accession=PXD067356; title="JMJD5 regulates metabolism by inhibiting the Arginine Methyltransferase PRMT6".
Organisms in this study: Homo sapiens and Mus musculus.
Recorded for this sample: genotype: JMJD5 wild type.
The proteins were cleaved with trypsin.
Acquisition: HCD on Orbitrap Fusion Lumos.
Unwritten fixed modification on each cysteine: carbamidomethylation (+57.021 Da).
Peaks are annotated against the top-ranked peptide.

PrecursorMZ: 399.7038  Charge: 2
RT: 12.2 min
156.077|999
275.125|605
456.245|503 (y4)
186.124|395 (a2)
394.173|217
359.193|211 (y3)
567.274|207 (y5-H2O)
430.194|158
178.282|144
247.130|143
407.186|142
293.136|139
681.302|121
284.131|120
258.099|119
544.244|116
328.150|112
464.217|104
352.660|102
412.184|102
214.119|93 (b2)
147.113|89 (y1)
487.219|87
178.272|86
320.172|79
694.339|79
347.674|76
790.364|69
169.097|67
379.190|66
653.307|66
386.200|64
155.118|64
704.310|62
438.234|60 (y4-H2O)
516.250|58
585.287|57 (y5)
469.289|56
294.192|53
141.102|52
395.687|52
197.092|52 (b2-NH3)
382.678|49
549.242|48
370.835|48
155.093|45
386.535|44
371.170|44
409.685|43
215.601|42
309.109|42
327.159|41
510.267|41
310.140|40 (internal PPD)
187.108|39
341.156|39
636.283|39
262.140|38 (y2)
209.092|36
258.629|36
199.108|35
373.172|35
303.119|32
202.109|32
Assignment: NVEPPDK
Posterior probability: 0.98
PTMs: none | Precursor mass error: +1.4 ppm | Matched intensity: 24% | Organism: Homo sapiens | Neutral mass: 797.393 Da | Residues whose order the peaks leave open: N1-V2